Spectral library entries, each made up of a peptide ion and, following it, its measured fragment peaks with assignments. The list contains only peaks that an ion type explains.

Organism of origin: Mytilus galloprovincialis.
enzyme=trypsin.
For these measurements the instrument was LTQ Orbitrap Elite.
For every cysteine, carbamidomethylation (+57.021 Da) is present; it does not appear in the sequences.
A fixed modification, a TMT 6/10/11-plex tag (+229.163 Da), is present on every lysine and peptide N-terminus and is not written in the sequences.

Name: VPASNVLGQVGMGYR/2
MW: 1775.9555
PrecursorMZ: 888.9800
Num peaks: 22
136.074 4 imm(Y)
158.091 3 y1-NH3
169.096 4 internal PA
175.117 7 y1
202.080 4 internal SN
230.168 100 whole tag
256.128 5 internal PAS
301.149 4 internal SNV
301.241 51 a1
329.236 23 b1
370.169 10 internal PASN
469.237 10 internal PASNV
566.233 4 y5-NH3
582.320 3 internal PASNVL
583.261 5 y5
682.333 3 y6
698.400 10 b5
867.409 9 y8
980.490 11 y9
1280.625 5 y12
1351.661 5 y13
1448.720 59 y14
Confidence in the match: firm